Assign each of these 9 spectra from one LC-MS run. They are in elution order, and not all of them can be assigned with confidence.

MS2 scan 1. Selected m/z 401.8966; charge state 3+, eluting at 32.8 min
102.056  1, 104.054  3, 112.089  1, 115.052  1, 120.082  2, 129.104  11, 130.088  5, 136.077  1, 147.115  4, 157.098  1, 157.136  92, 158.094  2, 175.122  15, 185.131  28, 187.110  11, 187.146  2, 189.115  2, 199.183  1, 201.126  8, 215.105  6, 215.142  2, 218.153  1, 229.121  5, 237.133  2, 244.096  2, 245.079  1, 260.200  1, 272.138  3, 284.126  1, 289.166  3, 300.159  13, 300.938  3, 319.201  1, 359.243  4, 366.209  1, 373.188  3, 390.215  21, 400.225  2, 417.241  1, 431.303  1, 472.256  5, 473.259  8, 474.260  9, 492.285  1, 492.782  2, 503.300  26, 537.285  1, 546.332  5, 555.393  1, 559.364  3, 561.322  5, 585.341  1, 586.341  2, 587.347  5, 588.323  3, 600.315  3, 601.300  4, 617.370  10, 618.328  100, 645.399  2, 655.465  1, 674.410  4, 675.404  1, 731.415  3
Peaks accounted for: no ion series assigned
Leading candidate: not identified
Precursor neutral mass: 1202.668 Da

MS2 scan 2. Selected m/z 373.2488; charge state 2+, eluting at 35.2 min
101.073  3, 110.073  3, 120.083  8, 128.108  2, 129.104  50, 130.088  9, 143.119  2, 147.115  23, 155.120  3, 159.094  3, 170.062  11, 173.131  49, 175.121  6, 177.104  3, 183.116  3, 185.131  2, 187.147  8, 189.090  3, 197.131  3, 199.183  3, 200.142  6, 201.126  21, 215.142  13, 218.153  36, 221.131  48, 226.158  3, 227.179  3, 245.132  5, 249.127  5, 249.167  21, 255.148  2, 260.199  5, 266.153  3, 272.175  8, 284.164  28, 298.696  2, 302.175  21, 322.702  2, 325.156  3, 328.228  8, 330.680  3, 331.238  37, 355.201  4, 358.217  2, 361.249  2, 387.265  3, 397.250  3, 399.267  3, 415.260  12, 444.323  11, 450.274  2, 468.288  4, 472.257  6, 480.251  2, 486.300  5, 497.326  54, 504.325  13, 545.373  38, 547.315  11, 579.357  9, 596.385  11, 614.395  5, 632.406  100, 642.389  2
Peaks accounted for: 147.115 [y1 +K], 218.153 [y2 +A], 331.238 [y3 +I], 444.323 [y4 +I], 545.373 [y5 +T], 632.406 [y6 +S], 201.126 [b2 +IS], 302.175 [b3 +T], 415.260 [b4 +I], 129.104 [y1-H2O], 130.088 [y1-NH3], 200.142 [y2-H2O], 614.395 [y6-H2O], 183.116 [b2-H2O], 284.164 [b3-H2O], 397.250 [b4-H2O], 173.131 [a2], 387.265 [a4], 185.131 [internal IA], 187.147 [internal TI-CO], 189.090 [internal ST], 197.131 [internal TI-H2O], 199.183 [internal II-CO], 215.142 [internal TI], 227.179 [internal II], 328.228 [internal TII], 399.267 [internal TIIA]
Leading candidate: ISTIIAK
ID confidence: 95%
Also possible: n/a
PTMs: none | Precursor neutral mass: 744.483 Da | Residues whose order the peaks leave open: none

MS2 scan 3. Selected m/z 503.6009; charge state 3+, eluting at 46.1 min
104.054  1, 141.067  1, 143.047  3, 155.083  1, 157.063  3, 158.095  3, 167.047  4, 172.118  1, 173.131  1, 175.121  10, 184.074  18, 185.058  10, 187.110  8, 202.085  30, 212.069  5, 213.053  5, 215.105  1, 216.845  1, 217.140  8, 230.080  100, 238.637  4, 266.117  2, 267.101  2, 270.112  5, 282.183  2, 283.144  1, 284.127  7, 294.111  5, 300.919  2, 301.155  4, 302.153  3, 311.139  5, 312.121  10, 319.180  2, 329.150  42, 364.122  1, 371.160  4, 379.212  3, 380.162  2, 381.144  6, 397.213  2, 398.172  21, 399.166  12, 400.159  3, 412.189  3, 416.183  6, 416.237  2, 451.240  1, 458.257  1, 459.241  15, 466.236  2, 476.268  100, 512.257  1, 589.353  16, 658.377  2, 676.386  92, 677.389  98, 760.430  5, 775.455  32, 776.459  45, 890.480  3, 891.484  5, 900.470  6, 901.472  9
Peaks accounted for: no ion series assigned
Leading candidate: no reliable match
Precursor neutral mass: 1507.781 Da

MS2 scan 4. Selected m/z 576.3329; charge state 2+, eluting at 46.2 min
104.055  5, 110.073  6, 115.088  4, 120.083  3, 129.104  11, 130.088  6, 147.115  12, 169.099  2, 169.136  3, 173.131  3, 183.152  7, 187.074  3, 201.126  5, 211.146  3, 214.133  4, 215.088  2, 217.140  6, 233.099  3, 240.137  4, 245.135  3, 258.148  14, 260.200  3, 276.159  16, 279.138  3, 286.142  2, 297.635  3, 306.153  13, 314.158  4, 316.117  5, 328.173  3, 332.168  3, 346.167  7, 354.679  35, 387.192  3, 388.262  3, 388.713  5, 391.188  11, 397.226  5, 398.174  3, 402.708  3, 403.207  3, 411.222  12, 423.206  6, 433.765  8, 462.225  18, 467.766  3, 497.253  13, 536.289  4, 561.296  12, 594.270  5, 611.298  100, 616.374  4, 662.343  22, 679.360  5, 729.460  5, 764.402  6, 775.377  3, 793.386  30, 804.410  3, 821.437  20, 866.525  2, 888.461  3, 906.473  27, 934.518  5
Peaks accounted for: no ion series assigned
Leading candidate: unidentified
Precursor neutral mass: 1150.651 Da

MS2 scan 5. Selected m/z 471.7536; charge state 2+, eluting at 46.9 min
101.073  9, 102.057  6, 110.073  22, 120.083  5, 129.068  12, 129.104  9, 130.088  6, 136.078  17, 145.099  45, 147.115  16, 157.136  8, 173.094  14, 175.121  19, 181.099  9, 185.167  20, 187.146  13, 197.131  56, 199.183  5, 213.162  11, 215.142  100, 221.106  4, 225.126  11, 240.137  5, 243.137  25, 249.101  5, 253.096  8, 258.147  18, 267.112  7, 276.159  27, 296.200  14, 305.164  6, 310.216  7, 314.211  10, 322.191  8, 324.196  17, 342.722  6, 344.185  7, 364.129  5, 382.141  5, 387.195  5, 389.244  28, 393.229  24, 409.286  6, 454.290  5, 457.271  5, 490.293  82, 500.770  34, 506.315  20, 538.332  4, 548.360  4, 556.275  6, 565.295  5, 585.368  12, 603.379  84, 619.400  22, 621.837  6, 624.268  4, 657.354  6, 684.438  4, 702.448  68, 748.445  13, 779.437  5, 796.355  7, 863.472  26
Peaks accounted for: no ion series assigned
Leading candidate: no confident match
Precursor neutral mass: 941.493 Da

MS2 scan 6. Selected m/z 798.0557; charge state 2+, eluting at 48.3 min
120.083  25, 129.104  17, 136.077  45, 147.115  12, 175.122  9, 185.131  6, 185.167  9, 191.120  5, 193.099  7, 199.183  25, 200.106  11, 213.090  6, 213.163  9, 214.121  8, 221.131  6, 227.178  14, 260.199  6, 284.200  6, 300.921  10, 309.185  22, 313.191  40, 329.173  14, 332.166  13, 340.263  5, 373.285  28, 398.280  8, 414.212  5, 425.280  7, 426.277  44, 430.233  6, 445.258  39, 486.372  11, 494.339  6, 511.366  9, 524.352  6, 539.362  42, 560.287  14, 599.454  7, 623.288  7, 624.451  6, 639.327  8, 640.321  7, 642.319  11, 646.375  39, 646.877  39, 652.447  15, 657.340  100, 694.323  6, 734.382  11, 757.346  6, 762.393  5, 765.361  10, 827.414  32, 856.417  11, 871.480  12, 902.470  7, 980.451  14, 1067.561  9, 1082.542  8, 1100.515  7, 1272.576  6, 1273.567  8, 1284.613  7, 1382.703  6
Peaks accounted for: no ion series assigned
Leading candidate: unidentified
Precursor neutral mass: 1594.097 Da

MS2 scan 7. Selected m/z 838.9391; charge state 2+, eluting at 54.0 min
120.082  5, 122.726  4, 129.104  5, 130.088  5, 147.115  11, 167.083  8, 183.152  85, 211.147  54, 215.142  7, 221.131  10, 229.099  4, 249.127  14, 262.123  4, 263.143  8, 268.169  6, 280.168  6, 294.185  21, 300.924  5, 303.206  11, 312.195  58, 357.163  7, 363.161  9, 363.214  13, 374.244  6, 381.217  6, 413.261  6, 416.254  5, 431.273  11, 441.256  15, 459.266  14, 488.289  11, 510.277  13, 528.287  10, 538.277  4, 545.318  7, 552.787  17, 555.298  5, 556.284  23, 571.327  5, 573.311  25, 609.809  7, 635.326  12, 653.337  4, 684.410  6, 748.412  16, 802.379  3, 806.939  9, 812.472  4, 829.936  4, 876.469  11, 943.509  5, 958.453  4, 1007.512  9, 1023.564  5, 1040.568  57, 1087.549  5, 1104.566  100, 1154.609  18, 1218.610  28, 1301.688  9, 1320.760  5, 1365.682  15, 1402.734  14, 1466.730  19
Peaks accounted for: no ion series assigned
Leading candidate: unassigned
Precursor neutral mass: 1675.864 Da

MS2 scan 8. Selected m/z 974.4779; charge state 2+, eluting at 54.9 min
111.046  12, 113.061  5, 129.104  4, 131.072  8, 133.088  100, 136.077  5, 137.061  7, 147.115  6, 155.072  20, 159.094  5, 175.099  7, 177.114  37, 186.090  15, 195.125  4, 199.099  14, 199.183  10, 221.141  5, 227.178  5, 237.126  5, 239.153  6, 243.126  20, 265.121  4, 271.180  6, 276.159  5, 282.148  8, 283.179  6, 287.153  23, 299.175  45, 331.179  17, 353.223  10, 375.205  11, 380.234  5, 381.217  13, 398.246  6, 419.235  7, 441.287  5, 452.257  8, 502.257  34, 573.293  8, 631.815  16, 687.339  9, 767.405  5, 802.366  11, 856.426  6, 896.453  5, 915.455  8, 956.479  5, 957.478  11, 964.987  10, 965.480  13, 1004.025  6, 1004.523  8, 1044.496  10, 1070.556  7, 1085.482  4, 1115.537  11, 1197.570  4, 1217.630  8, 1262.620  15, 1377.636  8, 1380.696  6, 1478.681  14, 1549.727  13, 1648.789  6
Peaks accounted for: no ion series assigned
Leading candidate: no confident match
Precursor neutral mass: 1946.941 Da

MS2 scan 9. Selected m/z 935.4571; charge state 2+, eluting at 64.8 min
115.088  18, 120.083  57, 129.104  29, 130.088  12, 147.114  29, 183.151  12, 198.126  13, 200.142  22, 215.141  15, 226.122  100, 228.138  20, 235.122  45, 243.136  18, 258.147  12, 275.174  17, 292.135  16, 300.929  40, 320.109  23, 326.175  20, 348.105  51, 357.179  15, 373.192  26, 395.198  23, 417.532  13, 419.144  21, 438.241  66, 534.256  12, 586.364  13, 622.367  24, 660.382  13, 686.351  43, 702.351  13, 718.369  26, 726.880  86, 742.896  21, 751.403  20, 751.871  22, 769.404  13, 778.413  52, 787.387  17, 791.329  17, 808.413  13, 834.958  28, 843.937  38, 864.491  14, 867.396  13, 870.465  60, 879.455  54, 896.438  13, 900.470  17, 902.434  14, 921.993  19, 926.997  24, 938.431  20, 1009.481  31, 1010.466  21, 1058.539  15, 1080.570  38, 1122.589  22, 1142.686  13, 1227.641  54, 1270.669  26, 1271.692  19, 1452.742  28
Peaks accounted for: no ion series assigned
Leading candidate: unassigned
Precursor neutral mass: 1868.900 Da

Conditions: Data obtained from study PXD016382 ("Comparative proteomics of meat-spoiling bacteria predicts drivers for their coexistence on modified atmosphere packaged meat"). Experimental condition: material: bacterial cells; medium: meat simulation medium; time: exponential growth phase. Cleavage enzyme: trypsin. The measurements used Q Exactive HF-X as the mass spectrometer and HCD for fragmentation.